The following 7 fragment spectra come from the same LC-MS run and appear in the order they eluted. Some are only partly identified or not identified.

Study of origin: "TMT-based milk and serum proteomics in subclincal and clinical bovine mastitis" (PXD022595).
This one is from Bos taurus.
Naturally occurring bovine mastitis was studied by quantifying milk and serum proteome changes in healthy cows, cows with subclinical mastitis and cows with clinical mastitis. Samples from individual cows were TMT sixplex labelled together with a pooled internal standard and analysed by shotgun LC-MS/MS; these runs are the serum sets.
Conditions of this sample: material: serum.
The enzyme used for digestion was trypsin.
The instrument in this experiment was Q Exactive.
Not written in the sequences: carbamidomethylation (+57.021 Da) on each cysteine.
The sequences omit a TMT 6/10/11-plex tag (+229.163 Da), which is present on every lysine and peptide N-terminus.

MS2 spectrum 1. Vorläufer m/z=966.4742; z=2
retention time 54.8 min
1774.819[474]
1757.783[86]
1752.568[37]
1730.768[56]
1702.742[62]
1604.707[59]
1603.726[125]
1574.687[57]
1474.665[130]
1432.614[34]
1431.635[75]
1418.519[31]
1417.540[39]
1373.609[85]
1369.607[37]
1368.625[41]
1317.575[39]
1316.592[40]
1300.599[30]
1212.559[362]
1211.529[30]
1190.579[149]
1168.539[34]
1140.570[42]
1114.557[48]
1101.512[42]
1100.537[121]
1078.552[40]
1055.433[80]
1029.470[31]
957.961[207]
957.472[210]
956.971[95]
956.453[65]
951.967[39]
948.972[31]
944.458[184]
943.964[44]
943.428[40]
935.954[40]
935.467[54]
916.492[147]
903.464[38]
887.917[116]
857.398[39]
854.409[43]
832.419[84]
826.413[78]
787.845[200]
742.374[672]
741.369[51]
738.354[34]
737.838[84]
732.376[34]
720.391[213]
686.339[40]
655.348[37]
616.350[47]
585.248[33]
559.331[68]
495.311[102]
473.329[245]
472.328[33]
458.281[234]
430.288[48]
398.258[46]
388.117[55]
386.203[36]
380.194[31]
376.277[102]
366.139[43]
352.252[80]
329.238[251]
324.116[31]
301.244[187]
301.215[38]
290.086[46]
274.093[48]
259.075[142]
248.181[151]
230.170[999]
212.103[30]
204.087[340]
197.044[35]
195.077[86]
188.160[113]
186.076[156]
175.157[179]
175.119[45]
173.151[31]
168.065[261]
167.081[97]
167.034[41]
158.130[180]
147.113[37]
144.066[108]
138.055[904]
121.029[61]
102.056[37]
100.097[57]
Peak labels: nothing assigned
Match: unidentified

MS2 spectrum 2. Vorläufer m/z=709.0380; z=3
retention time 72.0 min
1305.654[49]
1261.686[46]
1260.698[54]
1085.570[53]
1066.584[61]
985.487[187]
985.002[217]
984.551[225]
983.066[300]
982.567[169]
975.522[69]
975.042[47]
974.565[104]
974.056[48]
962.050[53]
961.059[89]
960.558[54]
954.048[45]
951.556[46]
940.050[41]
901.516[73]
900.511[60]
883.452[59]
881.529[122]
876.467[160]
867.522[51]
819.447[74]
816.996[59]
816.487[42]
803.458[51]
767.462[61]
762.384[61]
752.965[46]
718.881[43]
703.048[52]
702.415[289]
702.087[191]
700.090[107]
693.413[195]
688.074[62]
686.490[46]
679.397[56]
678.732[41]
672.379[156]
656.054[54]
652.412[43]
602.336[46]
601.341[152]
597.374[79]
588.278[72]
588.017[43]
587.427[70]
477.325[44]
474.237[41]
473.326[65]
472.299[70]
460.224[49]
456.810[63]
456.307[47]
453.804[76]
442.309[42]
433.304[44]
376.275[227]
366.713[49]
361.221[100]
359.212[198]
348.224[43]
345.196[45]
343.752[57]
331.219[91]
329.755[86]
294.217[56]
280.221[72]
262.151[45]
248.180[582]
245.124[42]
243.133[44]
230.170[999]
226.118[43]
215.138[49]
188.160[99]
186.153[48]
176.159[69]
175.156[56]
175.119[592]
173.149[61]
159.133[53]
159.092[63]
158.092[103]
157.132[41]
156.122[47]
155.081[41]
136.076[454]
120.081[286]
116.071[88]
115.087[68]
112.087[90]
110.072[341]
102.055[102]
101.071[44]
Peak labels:
  175.119 y1 +R
  348.224 y3^2+ +YK
  1085.570 y7
  1305.654 y9 +GY
  762.384 y11^2+ +AF
  883.452 y13^2+ +IE
  359.212 b1 +E
  472.299 b2 +I
  601.341 b3 +E
  672.379 b4 +A
  819.447 b5 +F
  876.467 b6 +G
  158.092 y1-NH3
  331.219 a1
  102.055 immonium E
  112.087 immonium R-NH3
  120.081 immonium F
  136.076 immonium Y
  230.170 whole tag
Match: EIEAFGYSSSEYKR via the M+1 peak - 99%

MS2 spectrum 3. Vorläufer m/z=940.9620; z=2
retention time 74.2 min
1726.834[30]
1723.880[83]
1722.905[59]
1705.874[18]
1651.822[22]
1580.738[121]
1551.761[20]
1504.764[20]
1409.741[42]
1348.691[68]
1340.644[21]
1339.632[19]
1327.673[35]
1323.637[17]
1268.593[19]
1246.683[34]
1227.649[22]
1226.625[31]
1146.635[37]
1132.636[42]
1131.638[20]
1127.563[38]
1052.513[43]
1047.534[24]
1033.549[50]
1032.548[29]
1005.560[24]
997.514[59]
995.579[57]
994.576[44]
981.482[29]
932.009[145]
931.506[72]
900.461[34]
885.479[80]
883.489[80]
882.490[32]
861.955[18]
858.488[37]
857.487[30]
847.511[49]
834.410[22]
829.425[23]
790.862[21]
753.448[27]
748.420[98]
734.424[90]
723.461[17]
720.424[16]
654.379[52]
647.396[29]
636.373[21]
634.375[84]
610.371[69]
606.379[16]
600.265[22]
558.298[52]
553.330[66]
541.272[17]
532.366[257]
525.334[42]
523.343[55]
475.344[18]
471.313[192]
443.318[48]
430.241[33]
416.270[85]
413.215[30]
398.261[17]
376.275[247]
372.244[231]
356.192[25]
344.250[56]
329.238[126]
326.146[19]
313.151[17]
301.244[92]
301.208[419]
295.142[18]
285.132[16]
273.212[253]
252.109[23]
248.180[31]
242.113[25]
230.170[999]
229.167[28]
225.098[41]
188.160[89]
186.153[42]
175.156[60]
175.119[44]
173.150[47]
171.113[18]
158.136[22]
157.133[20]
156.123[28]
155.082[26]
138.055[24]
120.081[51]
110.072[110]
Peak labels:
  175.119 y1 +R
  430.241 y4 +GPT
  558.298 y5 +Q
  834.410 y7 +FE
  981.482 y8 +F
  1052.513 y9 +A
  1268.593 y11 +SE
  1339.632 y12 +A
  1580.738 y15 +PGS
  790.862 y15^2+
  301.208 b1 +A
  398.261 b2 +P
  829.425 b7
  900.461 b8 +A
  1047.534 b9 +F
  1323.637 b11 +FE
  356.192 y3-NH3
  413.215 y4-NH3
  541.272 y5-NH3
  273.212 a1
  242.113 int PGS
  313.151 int PGSA
  120.081 immonium F
  230.170 whole tag
  1340.644 y12 13C
Match: APGSASEAFFEQGPTR - 90%

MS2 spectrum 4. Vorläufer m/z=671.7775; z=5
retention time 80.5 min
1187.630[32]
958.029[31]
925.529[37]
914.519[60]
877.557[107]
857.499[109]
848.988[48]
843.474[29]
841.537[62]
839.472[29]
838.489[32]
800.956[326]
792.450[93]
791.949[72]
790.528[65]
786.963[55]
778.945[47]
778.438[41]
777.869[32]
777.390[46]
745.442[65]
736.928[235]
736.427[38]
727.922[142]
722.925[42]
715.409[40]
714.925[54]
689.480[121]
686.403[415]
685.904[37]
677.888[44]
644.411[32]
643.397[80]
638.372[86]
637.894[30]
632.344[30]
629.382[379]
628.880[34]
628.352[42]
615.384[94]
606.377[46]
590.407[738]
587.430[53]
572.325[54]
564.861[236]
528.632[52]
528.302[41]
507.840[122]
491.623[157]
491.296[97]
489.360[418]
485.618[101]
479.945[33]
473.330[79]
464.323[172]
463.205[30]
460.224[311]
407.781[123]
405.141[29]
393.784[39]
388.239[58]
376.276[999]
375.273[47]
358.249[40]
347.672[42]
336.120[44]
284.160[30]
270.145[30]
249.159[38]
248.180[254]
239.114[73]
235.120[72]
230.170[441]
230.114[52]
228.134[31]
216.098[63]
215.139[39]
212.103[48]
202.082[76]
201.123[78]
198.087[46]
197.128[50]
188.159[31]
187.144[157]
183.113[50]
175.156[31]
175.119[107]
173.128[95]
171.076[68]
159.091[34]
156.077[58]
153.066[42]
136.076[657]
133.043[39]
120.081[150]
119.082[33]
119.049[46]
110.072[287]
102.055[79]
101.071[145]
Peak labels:
  376.276 y1 +K
  489.360 y2 +I
  590.407 y3 +T
  689.480 y4 +V
  790.528 y5 +T
  877.557 y6 +S
  587.430 b1 +K
  358.249 b2^2+ +Q
  407.781 b3^2+ +V
  464.323 b4^2+ +L
  507.840 b5^2+ +S
  564.861 b6^2+ +N
  629.382 b7^2+ +E
  686.403 b8^2+ +N
  736.928 b9^2+ +T
  800.956 b10^2+ +Q
  857.499 b11^2+ +L
  914.519 b12^2+ +N
  958.029 b13^2+ +S
  677.888 b8-NH3^2+
  727.922 b9-H2O^2+
  791.949 b10-H2O^2+
  792.450 b10-NH3^2+
  848.988 b11-NH3^2+
  173.128 int LS-CO
  183.113 int LS-H2O
  187.144 int TI-CO
  197.128 int TI-H2O
  198.087 int NT-H2O
  201.123 int LS
  202.082 int SN
  212.103 int TQ-H2O
  215.139 int TI
  216.098 int NT
  228.134 int QV
  230.114 int TQ
  336.120 int N[Deamidated]GY
  101.071 immonium Q
  102.055 immonium E
  136.076 immonium Y
  230.170 whole tag
Match: KQVLSNENTQLNSNN[Deamidated]GYLSTVTIK via the M+1 peak - 70%; alternatively KQVLSNENTQLNSN[Deamidated]NGYLSTVTIK via the M+1 peak - 15%

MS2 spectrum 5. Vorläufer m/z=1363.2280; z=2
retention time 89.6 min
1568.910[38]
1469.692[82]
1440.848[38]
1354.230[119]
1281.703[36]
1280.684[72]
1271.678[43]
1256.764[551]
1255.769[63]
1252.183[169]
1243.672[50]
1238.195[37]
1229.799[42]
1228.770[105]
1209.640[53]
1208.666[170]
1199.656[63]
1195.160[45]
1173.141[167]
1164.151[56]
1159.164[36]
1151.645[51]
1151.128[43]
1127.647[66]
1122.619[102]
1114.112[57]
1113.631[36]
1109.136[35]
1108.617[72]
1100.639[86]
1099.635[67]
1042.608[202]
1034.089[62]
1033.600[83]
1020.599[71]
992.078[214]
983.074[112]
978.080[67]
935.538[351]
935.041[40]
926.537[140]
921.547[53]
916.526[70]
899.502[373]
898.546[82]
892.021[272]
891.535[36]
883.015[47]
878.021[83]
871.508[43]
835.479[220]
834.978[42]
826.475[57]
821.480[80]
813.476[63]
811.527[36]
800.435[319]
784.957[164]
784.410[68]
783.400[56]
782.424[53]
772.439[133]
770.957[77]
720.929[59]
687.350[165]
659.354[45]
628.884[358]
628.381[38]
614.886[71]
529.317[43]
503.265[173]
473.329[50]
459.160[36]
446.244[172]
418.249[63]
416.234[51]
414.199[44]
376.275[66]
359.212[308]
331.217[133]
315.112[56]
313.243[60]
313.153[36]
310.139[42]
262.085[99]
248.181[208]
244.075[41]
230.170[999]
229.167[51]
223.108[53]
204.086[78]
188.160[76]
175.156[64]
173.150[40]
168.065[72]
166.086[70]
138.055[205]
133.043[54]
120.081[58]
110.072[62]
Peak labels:
  166.086 y1 +F
  223.108 y2 +G
  310.139 y3 +S
  1469.692 y14
  359.212 b1 +E
  446.244 b2 +S
  503.265 b3 +G
  687.350 b5 +PS
  800.435 b6 +L
  899.502 b7 +V
  1256.764 b8 +K
  1440.848 b10 +PS
  1568.910 b11 +Q
  784.957 b11^2+
  835.479 b12^2+ +T
  892.021 b13^2+ +L
  935.538 b14^2+ +S
  992.078 b15^2+ +L
  1042.608 b16^2+ +T
  1122.619 b17^2+ +C
  1173.141 b18^2+ +T
  1208.666 b19^2+ +A
  1252.183 b20^2+ +S
  1280.684 b21^2+ +G
  782.424 b6-H2O
  826.475 b12-H2O^2+
  883.015 b13-H2O^2+
  926.537 b14-H2O^2+
  983.074 b15-H2O^2+
  1033.600 b16-H2O^2+
  1034.089 b16-NH3^2+
  1114.112 b17-NH3^2+
  1199.656 b19-H2O^2+
  1243.672 b20-NH3^2+
  1271.678 b21-H2O^2+
  331.217 a1
  418.249 a2
  659.354 a5
  772.439 a6
  871.508 a7
  1228.770 a8
  1354.230 p-H2O^2+
  244.075 int TC-H2O
  262.085 int TC
  313.153 int PSQ
  414.199 int PSQT
  120.081 immonium F
  133.043 immonium C(cam)
  230.170 whole tag
Match: ESGPSLVKPSQTLSLTCTASGF - 99%

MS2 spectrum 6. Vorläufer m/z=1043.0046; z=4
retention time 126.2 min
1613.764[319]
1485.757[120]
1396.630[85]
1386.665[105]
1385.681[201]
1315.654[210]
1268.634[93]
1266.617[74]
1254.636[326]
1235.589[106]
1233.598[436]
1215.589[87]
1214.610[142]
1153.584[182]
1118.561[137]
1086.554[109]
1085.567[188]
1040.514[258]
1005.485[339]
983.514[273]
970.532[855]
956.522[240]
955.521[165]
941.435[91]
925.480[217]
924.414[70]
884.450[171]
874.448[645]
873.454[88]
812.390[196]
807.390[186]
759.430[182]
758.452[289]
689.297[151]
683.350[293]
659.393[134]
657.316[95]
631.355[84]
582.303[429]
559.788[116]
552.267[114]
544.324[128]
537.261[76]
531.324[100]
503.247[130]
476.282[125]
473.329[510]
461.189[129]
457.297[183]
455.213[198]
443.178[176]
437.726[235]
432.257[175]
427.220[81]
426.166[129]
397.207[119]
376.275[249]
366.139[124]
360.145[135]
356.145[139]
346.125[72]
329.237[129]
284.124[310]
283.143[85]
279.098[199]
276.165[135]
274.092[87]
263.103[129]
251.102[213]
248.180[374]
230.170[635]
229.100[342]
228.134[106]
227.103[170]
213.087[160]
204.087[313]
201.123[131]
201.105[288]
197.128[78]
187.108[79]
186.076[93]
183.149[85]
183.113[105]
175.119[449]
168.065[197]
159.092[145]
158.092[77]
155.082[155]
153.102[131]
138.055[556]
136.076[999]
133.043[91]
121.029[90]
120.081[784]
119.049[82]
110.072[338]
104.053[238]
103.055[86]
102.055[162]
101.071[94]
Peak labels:
  175.119 y1 +R
  432.257 y4 +SGI
  531.324 y5 +V
  659.393 y6 +Q
  758.452 y7 +V
  970.532 y9 +PD
  1085.567 y10 +D
  1214.610 y11 +E
  1315.654 y12 +T
  1485.757 y14 +GL
  1386.665 y24^2+
  329.237 b1 +V
  457.297 b2 +Q
  544.324 b3 +S
  631.355 b4 +S
  759.430 b5 +Q
  874.448 b6 +D
  1005.485 b7 +M
  1118.561 b8 +L
  1233.598 b9 +D
  158.092 y1-NH3
  1215.589 b9-H2O
  346.125 int TED
  426.166 int DYF
  443.178 int TEDP
  101.071 immonium Q
  102.055 immonium E
  104.053 immonium M
  120.081 immonium F
  133.043 immonium C(cam)
  136.076 immonium Y
  230.170 whole tag
Match: VQSSQDMLDYFDFIYDVNLCGLTEDPDVQVSGIR via the M+1 peak - 95%

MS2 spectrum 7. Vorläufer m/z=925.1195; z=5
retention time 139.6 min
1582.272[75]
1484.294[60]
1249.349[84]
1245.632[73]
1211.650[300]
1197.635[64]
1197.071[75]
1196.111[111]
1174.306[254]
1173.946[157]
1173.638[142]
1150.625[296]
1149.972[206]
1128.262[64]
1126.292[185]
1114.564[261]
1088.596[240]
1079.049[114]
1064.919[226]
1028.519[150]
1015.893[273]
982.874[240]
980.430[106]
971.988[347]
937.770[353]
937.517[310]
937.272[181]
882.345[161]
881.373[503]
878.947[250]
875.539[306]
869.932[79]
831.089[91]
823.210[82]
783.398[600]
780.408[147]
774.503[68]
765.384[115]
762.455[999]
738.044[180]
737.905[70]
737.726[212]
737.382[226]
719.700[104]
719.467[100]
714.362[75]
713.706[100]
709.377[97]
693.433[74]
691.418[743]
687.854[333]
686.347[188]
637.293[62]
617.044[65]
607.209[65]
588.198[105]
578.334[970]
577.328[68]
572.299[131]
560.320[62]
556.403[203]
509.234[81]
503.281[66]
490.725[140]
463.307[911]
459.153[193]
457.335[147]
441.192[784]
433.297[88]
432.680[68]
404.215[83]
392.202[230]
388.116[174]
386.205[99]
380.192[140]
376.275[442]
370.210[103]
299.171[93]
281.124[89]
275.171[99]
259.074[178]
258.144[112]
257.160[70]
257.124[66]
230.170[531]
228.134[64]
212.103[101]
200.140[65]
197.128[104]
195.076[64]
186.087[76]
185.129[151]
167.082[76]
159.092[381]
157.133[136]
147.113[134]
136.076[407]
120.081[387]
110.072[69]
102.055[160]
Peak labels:
  376.275 y1 +K
  463.307 y2 +S
  578.334 y3 +D
  691.418 y4 +I
  762.455 y5 +A
  875.539 y6 +I
  709.377 b5
  780.408 b6 +A
  687.854 b10^2+
  878.947 b14^2+
  971.988 b15^2+ +W
  1028.519 b16^2+ +L
  1079.049 b17^2+ +T
  1114.564 b18^2+ +A
  1196.111 b19^2+ +Y
  1245.632 b20^2+ +V
  982.874 b22^3+ +VK
  1015.893 b23^3+ +V
  1064.919 b24^3+ +F
  1088.596 b25^3+ +A
  1126.292 b26^3+ +L
  1149.972 b27^3+ +A
  1173.638 b28^3+ +A
  560.320 y3-H2O
  869.932 b14-H2O^2+
  157.133 int AL-CO
  185.129 int AL
  457.335 int VK
  556.403 int VVK
  686.347 int PSTWLT
  719.467 int YVVK
  120.081 immonium F
  136.076 immonium Y
  159.092 immonium W
  230.170 whole tag
Match: SSAYAAFQYRPPSTWLTAYVVKVFALAAN[Deamidated]LIAIDSK - 55%; alternatively SSAYAAFQYRPPSTWLTAYVVKVFALAANLIAIDSK via the M+1 peak - 35%